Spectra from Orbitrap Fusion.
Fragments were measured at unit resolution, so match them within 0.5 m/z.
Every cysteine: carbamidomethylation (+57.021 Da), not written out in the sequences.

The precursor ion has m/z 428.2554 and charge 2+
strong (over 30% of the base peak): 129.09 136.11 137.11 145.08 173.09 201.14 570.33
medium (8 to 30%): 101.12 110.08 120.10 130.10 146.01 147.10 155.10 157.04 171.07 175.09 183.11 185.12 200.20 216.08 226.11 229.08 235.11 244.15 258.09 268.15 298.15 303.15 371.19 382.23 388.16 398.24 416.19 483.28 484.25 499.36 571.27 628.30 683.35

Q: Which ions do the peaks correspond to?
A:
a2	145.08
y1 or b2-H2O	155.10
b2	173.09
a3	258.09
y2 or b3-H2O	268.15
y3	382.23
y4	483.28
y5	570.33
y6 or b7-H2O	683.35

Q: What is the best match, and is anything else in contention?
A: TAISTNIK[Label:13C(6)15N(2)]
Reliability: secure
Not ruled out: n/a

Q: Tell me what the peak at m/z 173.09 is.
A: m/z 173.09 is due to b2, that is, the first 2 residues (TA), charge 1+.

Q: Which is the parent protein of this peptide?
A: 5-oxoprolinase (OPLAH, O14841), residues 759 to 766.

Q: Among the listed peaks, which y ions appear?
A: y3, y4 and y5.